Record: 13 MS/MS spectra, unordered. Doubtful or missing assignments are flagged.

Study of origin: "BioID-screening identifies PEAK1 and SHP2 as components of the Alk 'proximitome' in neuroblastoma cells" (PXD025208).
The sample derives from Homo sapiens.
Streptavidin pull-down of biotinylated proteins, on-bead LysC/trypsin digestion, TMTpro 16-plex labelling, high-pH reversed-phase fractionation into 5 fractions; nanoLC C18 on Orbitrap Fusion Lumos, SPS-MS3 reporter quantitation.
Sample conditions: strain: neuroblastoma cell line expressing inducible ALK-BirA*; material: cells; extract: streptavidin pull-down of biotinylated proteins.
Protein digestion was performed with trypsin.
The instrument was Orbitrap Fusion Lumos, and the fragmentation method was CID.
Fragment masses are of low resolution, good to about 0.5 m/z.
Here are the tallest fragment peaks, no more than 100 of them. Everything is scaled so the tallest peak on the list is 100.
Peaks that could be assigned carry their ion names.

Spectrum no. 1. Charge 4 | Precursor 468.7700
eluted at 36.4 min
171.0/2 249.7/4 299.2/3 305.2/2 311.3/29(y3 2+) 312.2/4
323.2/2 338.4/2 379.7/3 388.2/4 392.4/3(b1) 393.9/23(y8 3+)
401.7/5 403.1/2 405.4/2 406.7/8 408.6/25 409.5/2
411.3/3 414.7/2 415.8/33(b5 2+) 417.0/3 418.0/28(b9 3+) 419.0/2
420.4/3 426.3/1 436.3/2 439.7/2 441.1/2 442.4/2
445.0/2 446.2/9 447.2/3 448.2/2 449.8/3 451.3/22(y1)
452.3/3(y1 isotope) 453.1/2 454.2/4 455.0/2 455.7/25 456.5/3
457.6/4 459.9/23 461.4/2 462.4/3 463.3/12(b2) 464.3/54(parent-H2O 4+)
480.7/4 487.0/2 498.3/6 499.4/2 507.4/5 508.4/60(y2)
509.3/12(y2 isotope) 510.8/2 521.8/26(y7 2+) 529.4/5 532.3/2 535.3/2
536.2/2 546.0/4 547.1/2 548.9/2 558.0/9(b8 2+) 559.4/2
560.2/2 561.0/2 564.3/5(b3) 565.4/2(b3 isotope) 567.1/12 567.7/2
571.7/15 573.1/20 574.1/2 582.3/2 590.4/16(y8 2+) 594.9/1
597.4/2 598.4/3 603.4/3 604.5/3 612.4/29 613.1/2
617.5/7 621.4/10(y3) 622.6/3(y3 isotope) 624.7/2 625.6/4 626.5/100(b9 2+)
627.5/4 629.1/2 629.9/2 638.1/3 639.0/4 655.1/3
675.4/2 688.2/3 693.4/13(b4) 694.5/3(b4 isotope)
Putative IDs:
- (tmtpro)-SATEHVQGHLGK(tmtpro) (confidence 0.99)
Chemical formula: C69[13C]14H136N20[15N]4O24; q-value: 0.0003

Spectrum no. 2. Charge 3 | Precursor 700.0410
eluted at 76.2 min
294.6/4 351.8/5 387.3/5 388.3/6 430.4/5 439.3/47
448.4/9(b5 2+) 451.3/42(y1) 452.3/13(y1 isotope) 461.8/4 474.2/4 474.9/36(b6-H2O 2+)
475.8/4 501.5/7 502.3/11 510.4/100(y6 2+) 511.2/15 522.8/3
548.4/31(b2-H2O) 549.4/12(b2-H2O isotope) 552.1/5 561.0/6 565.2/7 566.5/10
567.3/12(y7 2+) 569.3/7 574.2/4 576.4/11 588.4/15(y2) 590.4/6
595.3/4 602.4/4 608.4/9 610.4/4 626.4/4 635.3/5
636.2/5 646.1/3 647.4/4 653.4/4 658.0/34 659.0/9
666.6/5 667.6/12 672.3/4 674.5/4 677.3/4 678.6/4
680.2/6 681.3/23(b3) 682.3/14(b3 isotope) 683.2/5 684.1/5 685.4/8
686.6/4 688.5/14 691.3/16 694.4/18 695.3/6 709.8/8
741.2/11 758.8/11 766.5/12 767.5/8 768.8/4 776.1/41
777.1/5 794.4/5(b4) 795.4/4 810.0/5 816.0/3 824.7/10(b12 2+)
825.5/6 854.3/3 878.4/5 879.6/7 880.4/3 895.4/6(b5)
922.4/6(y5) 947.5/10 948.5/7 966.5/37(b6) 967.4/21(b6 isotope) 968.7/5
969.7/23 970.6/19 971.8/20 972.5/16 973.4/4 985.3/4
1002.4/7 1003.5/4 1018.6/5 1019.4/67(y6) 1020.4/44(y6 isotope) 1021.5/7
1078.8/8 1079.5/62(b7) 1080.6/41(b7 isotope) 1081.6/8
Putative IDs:
- (tmtpro)-NFDLTAIPC(mmts)ANHK(tmtpro) (confidence 0.99)
Chemical formula: C80[13C]14H150N20[15N]4O25S2; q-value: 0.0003

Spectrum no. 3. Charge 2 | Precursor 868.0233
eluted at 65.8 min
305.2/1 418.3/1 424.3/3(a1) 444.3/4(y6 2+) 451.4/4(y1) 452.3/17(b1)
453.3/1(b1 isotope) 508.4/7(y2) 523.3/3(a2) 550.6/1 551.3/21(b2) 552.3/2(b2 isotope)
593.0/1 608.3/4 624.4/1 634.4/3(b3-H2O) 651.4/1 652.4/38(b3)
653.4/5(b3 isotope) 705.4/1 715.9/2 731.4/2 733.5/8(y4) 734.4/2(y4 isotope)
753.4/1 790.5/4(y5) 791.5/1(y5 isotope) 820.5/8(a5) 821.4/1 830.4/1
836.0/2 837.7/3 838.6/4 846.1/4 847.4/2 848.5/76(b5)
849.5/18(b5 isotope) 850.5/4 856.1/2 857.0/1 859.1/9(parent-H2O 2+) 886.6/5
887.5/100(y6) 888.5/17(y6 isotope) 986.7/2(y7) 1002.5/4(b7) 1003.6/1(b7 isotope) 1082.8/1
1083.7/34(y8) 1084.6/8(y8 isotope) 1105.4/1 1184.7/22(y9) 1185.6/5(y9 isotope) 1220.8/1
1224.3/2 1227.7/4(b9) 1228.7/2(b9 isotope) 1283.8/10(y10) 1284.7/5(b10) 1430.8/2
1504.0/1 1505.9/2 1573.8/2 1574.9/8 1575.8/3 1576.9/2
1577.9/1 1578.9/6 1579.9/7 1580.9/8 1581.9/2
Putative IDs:
- (tmtpro)-FVTPVPGPQGK(tmtpro) (confidence 0.99)
Chemical formula: C69[13C]14H133N15[15N]4O20; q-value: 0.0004

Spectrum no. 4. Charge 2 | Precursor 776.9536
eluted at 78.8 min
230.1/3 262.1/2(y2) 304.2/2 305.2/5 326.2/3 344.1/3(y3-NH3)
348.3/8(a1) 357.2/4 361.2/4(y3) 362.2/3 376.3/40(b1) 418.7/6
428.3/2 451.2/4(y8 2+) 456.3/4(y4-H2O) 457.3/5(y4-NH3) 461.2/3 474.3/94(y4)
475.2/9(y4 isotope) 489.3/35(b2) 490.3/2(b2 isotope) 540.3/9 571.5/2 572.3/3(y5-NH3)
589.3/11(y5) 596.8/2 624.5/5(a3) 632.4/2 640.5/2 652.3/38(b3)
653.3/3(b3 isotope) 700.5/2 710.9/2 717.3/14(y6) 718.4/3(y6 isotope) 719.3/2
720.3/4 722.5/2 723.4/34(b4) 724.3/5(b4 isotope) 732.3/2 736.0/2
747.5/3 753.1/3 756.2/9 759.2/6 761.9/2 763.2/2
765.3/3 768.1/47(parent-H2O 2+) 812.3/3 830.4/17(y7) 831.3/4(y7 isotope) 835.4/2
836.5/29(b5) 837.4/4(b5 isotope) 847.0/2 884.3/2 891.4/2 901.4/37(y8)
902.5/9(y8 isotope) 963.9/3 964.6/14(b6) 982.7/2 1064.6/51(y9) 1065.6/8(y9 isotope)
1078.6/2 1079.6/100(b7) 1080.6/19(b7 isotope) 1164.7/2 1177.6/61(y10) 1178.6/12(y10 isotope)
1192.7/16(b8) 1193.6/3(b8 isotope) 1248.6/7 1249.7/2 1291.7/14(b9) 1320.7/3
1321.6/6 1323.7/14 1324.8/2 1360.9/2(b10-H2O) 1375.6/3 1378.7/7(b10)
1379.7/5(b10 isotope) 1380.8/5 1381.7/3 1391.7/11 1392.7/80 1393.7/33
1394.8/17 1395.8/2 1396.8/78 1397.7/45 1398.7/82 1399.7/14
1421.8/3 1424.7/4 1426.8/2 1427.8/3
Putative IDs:
- (tmtpro)-ALYALQDIVSR (confidence 0.99)
Chemical formula: C64[13C]7H118N16[15N]2O20; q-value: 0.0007

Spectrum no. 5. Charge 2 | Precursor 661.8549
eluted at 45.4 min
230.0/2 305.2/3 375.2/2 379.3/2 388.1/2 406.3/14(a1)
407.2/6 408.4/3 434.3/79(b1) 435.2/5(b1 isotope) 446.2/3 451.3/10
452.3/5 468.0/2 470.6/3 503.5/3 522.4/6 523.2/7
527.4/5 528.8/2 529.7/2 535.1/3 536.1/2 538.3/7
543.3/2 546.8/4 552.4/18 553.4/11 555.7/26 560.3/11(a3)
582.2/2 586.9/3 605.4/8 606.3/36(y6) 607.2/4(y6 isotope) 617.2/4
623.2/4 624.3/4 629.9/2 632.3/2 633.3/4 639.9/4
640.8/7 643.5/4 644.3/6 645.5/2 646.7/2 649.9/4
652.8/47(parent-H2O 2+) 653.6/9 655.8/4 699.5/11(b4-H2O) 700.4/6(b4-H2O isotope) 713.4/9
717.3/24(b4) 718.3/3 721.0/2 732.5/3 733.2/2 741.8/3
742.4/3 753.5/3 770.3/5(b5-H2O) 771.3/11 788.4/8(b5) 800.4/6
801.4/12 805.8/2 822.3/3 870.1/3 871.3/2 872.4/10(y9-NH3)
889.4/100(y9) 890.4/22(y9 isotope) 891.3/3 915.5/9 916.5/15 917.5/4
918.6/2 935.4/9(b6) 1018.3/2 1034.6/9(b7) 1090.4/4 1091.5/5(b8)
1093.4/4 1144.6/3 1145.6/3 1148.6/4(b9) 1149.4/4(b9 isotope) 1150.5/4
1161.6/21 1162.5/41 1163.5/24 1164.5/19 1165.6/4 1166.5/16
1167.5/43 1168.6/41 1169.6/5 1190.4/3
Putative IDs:
- (tmtpro)-EPGEAFVGGR (confidence 0.99)
Chemical formula: C52[13C]7H92N14[15N]2O18; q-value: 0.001

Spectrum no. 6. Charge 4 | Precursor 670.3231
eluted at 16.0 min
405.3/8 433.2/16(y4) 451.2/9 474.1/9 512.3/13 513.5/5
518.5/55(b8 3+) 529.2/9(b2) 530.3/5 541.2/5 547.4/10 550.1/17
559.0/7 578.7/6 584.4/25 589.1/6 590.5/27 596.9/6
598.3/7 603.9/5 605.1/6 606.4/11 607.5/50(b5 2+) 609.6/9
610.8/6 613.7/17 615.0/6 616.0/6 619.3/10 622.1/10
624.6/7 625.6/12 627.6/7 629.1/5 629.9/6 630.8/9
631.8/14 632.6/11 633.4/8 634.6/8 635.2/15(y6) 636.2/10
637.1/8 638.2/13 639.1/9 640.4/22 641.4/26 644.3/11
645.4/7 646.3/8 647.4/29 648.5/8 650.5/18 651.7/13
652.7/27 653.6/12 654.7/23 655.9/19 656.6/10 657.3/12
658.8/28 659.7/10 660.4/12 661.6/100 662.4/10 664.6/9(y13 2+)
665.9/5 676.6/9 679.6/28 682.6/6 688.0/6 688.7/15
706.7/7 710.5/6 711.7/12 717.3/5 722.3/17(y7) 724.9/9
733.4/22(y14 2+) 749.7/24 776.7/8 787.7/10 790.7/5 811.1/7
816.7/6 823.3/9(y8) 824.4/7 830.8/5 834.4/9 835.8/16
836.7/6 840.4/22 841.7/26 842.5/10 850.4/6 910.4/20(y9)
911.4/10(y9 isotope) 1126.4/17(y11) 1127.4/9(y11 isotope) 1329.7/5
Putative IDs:
- (tmtpro)-SHHK(tmtpro)DHSDSESTSSDNSGR (confidence 0.95)
Chemical formula: C94[13C]14H170N32[15N]4O43; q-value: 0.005

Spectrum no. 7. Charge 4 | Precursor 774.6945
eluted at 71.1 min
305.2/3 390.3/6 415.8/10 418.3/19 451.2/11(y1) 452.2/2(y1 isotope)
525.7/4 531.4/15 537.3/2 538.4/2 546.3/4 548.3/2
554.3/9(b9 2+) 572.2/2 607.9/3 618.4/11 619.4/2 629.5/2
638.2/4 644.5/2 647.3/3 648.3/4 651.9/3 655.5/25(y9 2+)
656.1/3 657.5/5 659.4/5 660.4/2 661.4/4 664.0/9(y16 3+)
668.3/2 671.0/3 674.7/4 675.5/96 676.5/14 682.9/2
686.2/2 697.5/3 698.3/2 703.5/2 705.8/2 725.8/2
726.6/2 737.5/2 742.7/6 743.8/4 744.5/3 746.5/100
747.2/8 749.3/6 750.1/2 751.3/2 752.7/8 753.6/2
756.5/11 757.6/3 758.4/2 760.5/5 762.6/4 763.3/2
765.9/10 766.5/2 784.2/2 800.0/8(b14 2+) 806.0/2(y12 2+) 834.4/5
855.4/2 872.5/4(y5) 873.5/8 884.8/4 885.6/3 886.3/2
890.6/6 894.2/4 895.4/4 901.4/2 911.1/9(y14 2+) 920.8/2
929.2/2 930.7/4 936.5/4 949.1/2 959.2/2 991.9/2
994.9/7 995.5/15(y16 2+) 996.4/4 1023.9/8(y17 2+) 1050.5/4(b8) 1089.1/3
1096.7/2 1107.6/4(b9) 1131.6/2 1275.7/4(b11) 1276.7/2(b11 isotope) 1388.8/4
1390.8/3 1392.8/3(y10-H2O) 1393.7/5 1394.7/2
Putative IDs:
- (tmtpro)-SLNAASAMGPAPLISTPPSRPPQVK(tmtpro) (confidence 0.98)
Chemical formula: C125[13C]14H233N33[15N]4O39S; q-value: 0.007

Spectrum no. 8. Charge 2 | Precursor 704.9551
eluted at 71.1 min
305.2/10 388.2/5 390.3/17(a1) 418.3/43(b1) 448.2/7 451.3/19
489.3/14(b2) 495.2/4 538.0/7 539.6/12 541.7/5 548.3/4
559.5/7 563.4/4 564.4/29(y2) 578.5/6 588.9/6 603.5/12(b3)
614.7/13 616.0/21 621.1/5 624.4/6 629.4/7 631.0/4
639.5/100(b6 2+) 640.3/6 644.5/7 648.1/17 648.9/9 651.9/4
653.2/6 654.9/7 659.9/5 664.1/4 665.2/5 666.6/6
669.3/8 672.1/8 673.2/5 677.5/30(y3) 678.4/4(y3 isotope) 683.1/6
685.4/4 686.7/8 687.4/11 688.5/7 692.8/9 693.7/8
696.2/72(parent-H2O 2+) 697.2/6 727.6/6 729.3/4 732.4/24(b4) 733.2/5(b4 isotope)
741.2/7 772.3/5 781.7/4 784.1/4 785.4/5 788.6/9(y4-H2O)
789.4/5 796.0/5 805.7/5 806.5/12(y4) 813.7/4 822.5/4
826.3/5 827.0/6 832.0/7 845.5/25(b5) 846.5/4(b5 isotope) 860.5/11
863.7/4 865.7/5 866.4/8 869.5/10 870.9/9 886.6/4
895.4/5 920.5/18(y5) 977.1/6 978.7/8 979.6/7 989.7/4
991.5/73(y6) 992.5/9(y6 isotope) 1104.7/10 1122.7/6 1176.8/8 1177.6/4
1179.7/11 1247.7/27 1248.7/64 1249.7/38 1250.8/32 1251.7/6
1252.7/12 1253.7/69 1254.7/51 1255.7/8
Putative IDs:
- (tmtpro)-IANELK(tmtpro)L (confidence 0.80)

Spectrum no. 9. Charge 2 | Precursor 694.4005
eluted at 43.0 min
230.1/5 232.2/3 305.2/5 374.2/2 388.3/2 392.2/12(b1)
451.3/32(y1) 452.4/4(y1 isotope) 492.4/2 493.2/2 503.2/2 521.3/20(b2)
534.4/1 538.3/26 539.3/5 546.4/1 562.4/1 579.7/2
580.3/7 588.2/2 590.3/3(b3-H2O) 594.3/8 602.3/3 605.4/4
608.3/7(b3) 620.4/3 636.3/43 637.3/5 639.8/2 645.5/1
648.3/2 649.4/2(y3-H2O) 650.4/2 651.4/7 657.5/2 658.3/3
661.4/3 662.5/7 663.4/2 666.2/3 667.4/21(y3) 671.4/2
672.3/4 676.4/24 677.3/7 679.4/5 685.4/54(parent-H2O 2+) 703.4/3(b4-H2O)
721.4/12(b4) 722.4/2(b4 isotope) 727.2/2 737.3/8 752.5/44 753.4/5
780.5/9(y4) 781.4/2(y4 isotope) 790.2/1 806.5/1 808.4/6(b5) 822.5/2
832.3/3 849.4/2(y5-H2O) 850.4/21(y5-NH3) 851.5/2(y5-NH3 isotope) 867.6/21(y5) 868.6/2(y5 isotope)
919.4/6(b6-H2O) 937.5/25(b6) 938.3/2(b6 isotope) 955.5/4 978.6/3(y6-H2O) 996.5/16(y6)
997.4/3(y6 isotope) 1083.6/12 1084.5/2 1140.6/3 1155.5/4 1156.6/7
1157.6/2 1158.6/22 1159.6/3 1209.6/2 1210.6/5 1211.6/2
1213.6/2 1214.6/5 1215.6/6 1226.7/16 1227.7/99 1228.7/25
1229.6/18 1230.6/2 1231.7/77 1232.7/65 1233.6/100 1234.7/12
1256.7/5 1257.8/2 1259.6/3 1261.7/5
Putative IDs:
- (tmtpro)-SESLSEK(tmtpro) (confidence 0.90)
Chemical formula: C47[13C]14H104N10[15N]4O21

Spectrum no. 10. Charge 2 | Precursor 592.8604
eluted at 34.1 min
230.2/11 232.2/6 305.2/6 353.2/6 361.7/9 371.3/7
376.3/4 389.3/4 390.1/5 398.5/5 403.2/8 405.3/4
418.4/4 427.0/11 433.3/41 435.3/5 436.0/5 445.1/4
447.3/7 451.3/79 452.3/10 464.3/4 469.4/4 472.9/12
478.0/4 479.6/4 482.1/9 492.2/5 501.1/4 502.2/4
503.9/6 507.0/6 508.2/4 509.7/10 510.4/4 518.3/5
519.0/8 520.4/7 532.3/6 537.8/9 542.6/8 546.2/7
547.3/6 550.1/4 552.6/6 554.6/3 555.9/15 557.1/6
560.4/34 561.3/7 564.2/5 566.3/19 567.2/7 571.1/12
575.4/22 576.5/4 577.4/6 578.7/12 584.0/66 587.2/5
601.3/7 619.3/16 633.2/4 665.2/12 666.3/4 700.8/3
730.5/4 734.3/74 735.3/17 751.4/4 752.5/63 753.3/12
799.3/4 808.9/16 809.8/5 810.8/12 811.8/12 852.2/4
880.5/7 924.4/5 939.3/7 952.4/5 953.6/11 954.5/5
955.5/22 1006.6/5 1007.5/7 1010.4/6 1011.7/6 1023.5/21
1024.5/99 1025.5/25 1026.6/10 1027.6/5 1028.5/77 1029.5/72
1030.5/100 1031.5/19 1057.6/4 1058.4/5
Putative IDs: unassigned

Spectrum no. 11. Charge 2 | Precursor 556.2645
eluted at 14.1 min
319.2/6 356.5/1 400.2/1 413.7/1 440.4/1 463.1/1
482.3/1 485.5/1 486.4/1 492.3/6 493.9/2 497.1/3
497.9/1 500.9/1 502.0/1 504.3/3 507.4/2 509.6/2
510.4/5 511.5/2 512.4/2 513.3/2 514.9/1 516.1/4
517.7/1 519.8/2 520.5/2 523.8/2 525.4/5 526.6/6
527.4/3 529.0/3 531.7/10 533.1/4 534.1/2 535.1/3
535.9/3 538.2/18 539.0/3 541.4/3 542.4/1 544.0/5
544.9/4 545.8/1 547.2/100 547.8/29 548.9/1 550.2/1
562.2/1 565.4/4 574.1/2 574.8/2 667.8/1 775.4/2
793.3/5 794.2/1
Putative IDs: unknown

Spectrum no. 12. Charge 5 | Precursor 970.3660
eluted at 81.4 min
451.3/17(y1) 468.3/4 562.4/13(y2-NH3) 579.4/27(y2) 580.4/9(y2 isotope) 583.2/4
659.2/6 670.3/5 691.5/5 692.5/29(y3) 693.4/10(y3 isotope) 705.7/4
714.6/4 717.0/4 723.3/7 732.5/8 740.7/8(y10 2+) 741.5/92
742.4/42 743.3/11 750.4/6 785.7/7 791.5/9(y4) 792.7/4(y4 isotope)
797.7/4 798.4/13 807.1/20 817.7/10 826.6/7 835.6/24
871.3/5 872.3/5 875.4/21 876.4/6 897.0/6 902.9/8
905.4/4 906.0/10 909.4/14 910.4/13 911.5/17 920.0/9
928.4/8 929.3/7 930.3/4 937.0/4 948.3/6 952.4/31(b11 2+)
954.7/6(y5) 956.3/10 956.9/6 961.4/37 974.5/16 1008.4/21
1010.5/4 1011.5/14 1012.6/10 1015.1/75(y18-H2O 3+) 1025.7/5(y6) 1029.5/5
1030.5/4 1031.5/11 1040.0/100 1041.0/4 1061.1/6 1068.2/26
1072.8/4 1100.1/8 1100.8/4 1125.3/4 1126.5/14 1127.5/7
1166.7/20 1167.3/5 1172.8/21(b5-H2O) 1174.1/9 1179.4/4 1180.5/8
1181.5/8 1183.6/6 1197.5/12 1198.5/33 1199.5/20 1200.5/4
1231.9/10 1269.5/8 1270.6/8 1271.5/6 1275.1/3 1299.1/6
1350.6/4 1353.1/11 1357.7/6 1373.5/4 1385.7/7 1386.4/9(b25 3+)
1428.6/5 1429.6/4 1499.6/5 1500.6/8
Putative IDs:
- (tmtpro)-DIK(tmtpro)PQLELIEDEEK(tmtpro)LK(tmtpro)ETEPVEAYVIQK(tmtpro) (confidence 0.95)
Chemical formula: C189[13C]35H369N39[15N]10O66; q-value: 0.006

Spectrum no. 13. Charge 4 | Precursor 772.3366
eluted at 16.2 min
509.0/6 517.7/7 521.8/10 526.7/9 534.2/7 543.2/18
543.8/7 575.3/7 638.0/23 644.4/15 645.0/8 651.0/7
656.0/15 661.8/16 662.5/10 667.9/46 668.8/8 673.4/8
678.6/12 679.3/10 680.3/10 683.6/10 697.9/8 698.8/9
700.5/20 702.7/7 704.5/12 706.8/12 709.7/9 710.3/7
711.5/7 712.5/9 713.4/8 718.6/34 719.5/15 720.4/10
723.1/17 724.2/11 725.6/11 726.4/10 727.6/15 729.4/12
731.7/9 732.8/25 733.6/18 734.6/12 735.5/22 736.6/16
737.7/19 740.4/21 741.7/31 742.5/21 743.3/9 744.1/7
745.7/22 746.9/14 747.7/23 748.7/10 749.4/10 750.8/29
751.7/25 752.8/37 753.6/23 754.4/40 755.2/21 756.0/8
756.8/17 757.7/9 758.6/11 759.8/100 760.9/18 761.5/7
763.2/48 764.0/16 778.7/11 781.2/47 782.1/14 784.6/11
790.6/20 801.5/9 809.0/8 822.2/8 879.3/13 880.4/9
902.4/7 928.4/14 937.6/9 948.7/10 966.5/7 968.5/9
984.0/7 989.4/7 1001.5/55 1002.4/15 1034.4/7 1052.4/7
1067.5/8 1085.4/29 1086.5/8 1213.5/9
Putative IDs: unidentified